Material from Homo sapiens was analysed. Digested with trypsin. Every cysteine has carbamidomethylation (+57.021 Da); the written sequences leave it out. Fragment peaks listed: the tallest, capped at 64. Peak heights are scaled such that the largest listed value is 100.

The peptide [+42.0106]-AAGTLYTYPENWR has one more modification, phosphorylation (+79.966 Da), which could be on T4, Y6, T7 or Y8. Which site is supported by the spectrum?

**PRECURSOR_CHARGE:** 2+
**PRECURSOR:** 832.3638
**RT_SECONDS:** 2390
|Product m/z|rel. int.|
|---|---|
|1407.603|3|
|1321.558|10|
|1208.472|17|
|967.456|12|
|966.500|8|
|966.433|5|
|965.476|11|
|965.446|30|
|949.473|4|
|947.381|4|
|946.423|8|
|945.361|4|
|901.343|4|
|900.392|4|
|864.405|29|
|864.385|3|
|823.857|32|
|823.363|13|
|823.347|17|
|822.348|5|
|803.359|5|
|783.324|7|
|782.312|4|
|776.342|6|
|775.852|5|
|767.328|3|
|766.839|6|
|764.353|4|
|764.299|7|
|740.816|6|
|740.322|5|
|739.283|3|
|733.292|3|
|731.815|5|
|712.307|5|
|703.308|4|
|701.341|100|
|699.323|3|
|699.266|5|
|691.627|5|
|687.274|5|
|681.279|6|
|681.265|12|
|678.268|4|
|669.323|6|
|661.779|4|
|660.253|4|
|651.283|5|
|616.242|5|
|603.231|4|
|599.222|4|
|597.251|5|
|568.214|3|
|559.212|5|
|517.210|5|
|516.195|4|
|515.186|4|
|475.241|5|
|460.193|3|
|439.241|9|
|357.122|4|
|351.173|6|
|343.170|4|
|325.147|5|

Site = Y6; peptide = [+42.0106]-AAGTLY[+79.9663]TYPENWR. Supporting ion data: b6 at 699.266 and y7 at 965.446. Fit: Y6, not T7. Checked against y8 at 1208.472 and y9 at 1321.558: Y6 fits, no fit for T4. There is a fit between b6 at 699.266, y6 at 864.405 and y7 at 965.446 and Y6, and none between b6 at 699.266, y6 at 864.405 and y7 at 965.446 and Y8.

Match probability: 0.99
Interpreted peaks: y5 at 701.341, prec-NH3^2+ at 823.857, y7 at 965.446, y6 at 864.405, y8 at 1208.472, prec-H2O^2+ at 823.363, b6-H2O at 681.265, y9 at 1321.558, y12-H2O^2+ at 766.839, b4-H2O at 325.147, y11-NH3^2+ at 731.815, int. TLY[+79.9663]T at 559.212, b6 at 699.266, y12^2+ at 775.852, y11^2+ at 740.322, y3 at 475.241, int. LY[+79.9663] at 357.122, y10-NH3^2+ at 703.308, b8-H2O at 945.361, b7-H2O at 782.312, y12-NH3^2+ at 767.328